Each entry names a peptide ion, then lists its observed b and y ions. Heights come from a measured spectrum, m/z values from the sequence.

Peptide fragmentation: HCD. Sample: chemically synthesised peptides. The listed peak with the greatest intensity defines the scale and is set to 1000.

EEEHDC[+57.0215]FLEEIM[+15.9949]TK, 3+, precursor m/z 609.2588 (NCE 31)
(147.11,184) y1
(248.16,150) y2
(254.64,43) y4++
(259.09,115) b2
(388.14,13) b3
(395.20,356) y3
(440.23,10) y7++
(508.28,372) y4
(525.19,45) b4
(530.71,35) b8++
(593.78,36) y9++
(637.32,490) y5
(640.22,89) b5
(766.37,1000) y6
(879.45,158) y7
(947.32,3) b7
(1026.52,6) y8

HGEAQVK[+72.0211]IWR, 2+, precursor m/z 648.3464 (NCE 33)
(175.12,114) y1
(195.09,366) b2
(324.13,128) b3
(361.20,67) y2
(395.17,69) b4
(411.71,7) b7++
(474.28,54) y3
(523.23,63) b5
(579.82,7) y9++
(622.29,56) b6
(674.40,118) y4
(773.47,132) y5
(822.41,65) b7
(901.53,139) y6
(935.49,54) b8
(972.56,334) y7
(1101.61,353) y8
(1121.57,16) b9
(1158.63,1000) y9

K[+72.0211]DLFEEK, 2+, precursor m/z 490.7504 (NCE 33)
(147.11,508) y1
(276.16,569) y2
(316.15,765) b2
(405.20,274) y3
(429.23,550) b3
(552.27,507) y4
(576.30,44) b4
(665.35,715) y5
(705.35,34) b5
(780.38,1000) y6

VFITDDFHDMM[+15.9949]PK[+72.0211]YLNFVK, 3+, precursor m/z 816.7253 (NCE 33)
(147.11,179) y1
(246.18,176) y2
(247.14,1000) b2
(254.15,20) y4++
(360.23,42) b3
(393.25,144) y3
(507.29,213) y4
(540.81,106) y8++
(620.38,172) y5
(783.44,211) y6
(805.89,128) y12++
(879.42,43) y13++
(936.94,26) y14++
(983.56,53) y7
(994.45,55) y15++
(1044.97,190) y16++
(1080.61,610) y8
(1090.48,45) b9
(1101.52,145) y17++
(1102.00,178) b17++
(1175.05,38) y18++
(1221.52,40) b10
(1227.64,57) y9
(1358.68,49) y10
(1473.71,78) y11
(1610.77,39) y12

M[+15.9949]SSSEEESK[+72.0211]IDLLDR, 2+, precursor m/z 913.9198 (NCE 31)
(175.12,1000) y1
(235.07,806) b2
(290.15,234) y2
(322.11,83) b3
(403.23,293) y3
(516.31,278) y4
(538.18,15) b5
(631.34,511) y5
(645.33,110) y10++
(667.22,119) b6
(744.43,422) y6
(796.27,145) b7
(826.86,39) b14++
(840.40,143) y14++
(944.54,378) y7
(1031.57,517) y8
(1160.62,438) y9
(1196.50,70) b10
(1289.66,349) y10
(1418.70,140) y11
(1505.73,286) y12
(1537.69,32) b13
(1592.77,21) y13

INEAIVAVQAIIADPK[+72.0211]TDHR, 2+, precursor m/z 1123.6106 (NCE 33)
(175.12,73) y1
(228.13,91) b2
(312.18,496) y2
(357.18,122) b3
(427.20,25) y3
(428.21,338) b4
(528.25,12) y4
(541.30,94) b5
(640.37,55) b6
(711.40,88) b7
(810.47,38) b8
(825.42,1000) y6
(910.51,11) b17++
(940.45,77) y7
(1009.57,38) b10
(1011.49,126) y8
(1124.57,211) y9
(1237.65,141) y10
(1308.69,161) y11
(1436.75,182) y12
(1535.82,113) y13
(1606.85,148) y14
(1705.92,100) y15
(1819.01,12) y16
(1820.02,14) b17

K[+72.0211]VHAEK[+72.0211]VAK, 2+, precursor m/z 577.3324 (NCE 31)
(147.11,576) y1
(218.15,431) y2
(300.19,159) b2
(317.22,169) y3
(359.21,334) y6++
(419.23,323) b6++
(427.74,1000) y7++
(437.25,318) b3
(477.27,121) y8++
(508.29,71) b4
(517.33,73) y4
(637.33,249) b5
(646.38,134) y5
(717.41,262) y6
(837.45,388) b6
(854.47,551) y7
(936.51,211) b7
(953.54,45) y8
(1007.55,161) b8

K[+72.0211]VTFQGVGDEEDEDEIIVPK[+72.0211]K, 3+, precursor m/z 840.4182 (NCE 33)
(147.11,232) y1
(201.12,111) b3++
(300.19,91) b2
(347.23,284) y2
(401.24,137) b3
(444.28,1000) y3
(543.35,255) y4
(656.43,118) y5
(676.37,73) b5
(733.39,96) b6
(832.46,67) b7
(889.48,124) b8
(1004.50,49) b9
(1013.59,54) y8

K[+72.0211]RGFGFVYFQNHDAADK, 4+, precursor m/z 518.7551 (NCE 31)
(147.11,753) y1
(260.12,47) y5++
(262.14,329) y2
(281.16,87) b4++
(357.22,89) b2
(383.21,229) b6++
(385.68,41) y7++
(403.52,41) y10+++
(404.21,130) y4
(432.74,134) b7++
(449.70,112) y8++
(523.24,480) y9++
(561.31,225) b4
(604.77,558) y10++
(618.34,535) b5
(654.30,131) y11++
(656.30,199) y6
(765.40,1000) b6
(770.34,273) y7
(864.47,521) b7
(898.40,179) y8
(1045.47,142) y9
(1174.60,39) b9

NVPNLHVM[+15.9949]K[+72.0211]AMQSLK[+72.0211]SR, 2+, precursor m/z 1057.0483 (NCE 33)
(175.12,338) y1
(214.12,278) b2
(538.30,133) b5
(662.38,329) y5
(675.36,252) b6
(774.43,204) b7
(788.40,386) y12++
(790.44,225) y6
(844.94,146) y13++
(921.48,419) y7
(950.49,1000) y15++
(992.52,899) y8
(1192.61,537) b10
(1192.64,537) y9
(1339.67,502) y10
(1438.74,451) y11
(1575.80,188) y12

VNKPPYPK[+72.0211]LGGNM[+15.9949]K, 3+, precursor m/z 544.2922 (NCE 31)
(147.11,233) y1
(214.12,380) b2
(220.14,9) b4++
(261.62,37) y5++
(268.66,11) b5++
(294.15,105) y2
(318.16,212) y6++
(342.21,66) b3
(408.19,133) y3
(439.27,53) b4
(465.21,129) y4
(466.75,562) y8++
(522.23,868) y5
(548.28,58) y9++
(555.32,16) b9++
(596.81,104) y10++
(635.32,653) y6
(645.33,1000) y11++
(669.36,32) b12++
(699.38,367) b6
(709.38,195) y12++
(766.40,262) y13++
(796.44,60) b7
(835.43,143) y7
(996.55,82) b8
(1095.55,57) y9
(1192.60,137) y10
(1289.66,135) y11

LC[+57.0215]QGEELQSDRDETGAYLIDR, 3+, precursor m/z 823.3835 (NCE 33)
(175.12,616) y1
(274.12,265) b2
(403.23,69) y3
(654.83,234) y11++
(679.38,82) y5
(712.34,92) y12++
(755.86,160) y13++
(819.89,174) y14++
(876.43,304) y15++
(908.48,84) y8
(940.95,241) y16++
(1005.47,176) y17++
(1033.98,1000) y18++
(1037.53,83) y9
(1090.00,580) b19++
(1098.01,677) y19++
(1178.03,173) y20++

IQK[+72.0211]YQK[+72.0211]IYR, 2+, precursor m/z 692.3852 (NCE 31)
(175.12,531) y1
(242.15,437) b2
(303.17,8) b4++
(338.18,293) y2
(367.20,7) b5++
(442.27,336) b3
(451.27,216) y3
(467.26,10) b6++
(471.76,29) y6++
(571.81,148) y7++
(605.33,49) b4
(635.84,28) y8++
(651.38,146) y4
(779.44,336) y5
(933.50,25) b6
(942.50,925) y6
(1142.62,1000) y7
(1270.68,89) y8

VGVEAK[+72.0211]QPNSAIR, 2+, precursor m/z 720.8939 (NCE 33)
(157.10,102) b2
(175.12,97) y1
(256.17,86) b3
(288.20,38) y2
(329.19,67) y6++
(359.24,25) y3
(385.21,61) b4
(446.27,40) y4
(456.25,52) b5
(493.27,8) y8++
(560.32,31) y5
(593.31,6) y10++
(656.36,48) b6
(657.37,1000) y6
(784.42,33) b7
(785.43,475) y7
(985.54,384) y8
(1056.58,408) y9
(1185.62,240) y10
(1284.69,18) y11
(1341.71,36) y12